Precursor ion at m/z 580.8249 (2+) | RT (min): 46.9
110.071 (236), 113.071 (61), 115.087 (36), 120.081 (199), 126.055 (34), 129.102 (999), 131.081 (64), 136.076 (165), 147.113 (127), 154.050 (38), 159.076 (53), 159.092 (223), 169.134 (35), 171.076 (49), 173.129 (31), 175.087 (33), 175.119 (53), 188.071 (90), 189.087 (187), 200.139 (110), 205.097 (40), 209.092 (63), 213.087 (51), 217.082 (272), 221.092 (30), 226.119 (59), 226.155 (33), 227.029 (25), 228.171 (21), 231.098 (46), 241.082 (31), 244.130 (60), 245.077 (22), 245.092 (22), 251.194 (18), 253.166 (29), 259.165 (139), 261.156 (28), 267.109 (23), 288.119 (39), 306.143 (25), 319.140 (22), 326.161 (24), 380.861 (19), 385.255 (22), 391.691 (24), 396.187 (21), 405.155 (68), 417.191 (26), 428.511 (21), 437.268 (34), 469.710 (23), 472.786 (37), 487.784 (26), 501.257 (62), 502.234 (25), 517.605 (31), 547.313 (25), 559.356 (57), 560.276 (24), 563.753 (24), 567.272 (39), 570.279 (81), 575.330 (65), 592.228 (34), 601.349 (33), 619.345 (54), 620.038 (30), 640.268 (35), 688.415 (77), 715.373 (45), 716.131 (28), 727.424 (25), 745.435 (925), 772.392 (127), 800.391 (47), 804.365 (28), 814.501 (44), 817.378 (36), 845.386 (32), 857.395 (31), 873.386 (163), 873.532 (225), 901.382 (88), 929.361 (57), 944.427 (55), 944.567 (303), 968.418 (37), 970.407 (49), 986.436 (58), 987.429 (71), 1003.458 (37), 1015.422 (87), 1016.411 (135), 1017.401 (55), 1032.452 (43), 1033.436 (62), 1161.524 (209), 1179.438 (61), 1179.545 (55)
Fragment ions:
205.10: y1 +W
306.14: y2 +T
575.33: y4 +IR
688.42: y5 +L
745.44: y6 +G
873.53: y7 +K
437.27: y7^2
944.57: y8 +A
472.79: y8^2
217.08: b2 +SE
288.12: b3 +A
727.42: y6-H2O
189.09: a2
159.09: immonium W
Proposed peptide: SEAKGLIRTW
Confidence: 99%
PTMs: none
Molecular formula: C52H85N15O15
Theoretical neutral mass: 1159.6350 Da
Explained intensity: 30%
Backbone bonds with an ion: 7 of 9
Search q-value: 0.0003
From protein: Laminin subunit alpha-2 (LAMA2, P24043)
Location: 1176-1185
Neutral mass: 1159.635 Da
Order not fixed by the main ion series: S1-E2, I7-R8

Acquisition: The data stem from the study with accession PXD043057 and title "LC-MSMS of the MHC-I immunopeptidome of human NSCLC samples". The sample derives from Homo sapiens. Sample details: material: lung tumor tissue; clinical group: non-small cell lung carcinoma; extract: MHC class I immunoprecipitation (W6/32), eluted peptides. Undigested sample; no protease applied. Note that the instrument was orbitrap.